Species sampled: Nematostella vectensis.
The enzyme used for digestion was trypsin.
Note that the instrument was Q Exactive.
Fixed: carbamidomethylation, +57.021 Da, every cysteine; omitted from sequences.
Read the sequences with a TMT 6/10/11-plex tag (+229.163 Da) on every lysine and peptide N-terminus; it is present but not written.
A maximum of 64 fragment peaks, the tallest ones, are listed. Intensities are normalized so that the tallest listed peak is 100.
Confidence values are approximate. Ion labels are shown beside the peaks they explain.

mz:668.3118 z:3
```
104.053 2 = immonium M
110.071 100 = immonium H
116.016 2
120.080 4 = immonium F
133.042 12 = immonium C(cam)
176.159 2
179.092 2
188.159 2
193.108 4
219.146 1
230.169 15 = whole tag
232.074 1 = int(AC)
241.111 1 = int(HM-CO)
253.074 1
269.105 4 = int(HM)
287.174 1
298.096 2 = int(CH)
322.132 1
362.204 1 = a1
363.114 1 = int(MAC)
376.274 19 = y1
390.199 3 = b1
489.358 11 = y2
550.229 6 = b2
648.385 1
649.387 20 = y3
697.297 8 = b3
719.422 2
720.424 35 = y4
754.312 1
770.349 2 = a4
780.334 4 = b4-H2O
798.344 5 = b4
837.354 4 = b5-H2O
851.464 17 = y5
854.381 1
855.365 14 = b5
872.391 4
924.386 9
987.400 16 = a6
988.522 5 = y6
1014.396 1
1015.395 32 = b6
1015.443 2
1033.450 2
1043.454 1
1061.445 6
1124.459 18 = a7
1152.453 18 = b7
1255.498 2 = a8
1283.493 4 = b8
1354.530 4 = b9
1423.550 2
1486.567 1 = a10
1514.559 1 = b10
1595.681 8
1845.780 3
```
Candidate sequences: {"CCFTGCHMACLK": "near certain, 99%"}
Modified residues: only the fixed ones
Formula: C77[13C]8H137N21[15N]2O22S5
Mass error: +0.7 ppm
Bonds covered: 11 of 11
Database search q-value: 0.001
From protein: WAP domain-containing protein (NEMVEDRAFT_v1g113727, A7SCV5)
Measured neutral mass: 2001.914 Da
Order taken from the database: none